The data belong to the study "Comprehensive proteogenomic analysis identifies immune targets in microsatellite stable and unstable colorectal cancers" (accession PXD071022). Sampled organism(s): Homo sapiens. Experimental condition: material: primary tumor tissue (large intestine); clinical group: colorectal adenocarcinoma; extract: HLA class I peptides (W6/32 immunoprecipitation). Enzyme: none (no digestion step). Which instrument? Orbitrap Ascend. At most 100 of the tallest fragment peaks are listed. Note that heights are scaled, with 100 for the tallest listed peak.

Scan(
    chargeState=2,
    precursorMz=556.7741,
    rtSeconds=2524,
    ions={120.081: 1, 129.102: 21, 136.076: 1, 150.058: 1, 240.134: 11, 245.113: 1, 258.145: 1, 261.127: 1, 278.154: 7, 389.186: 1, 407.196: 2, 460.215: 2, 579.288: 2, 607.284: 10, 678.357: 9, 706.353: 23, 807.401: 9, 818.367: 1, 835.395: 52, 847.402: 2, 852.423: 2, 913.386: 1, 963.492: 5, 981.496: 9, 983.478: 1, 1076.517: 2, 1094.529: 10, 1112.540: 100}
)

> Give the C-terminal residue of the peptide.
M, that is, methionine.

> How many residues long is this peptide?
It has 9 residues.

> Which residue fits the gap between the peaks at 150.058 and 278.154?
Here the gap is 128.096, a match for lysine (K) with its residue mass of 128.095.

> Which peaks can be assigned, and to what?
120.08 [imm(F)], 150.06 [y_1], 261.13 [y_2-NH3], 278.15 [y_2], 389.19 [y_3-H2O], 407.20 [y_3], 460.22 [b_4], 579.29 [a_5], 607.28 [b_5], 678.36 [a_6], 706.35 [b_6], 807.40 [a_7], 818.37 [b_7-NH3], 835.40 [b_7], 963.49 [b_8], 1112.54 [p]

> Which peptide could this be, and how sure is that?
RESSFVEKM
Confidence: 99%
Lower-ranked matches: none

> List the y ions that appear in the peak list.
y1, y2 and y3.

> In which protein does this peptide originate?
NADPH--cytochrome P450 reductase (POR, P16435), residues 65 to 73.

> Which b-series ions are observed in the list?
b4, b5, b6, b7 and b8.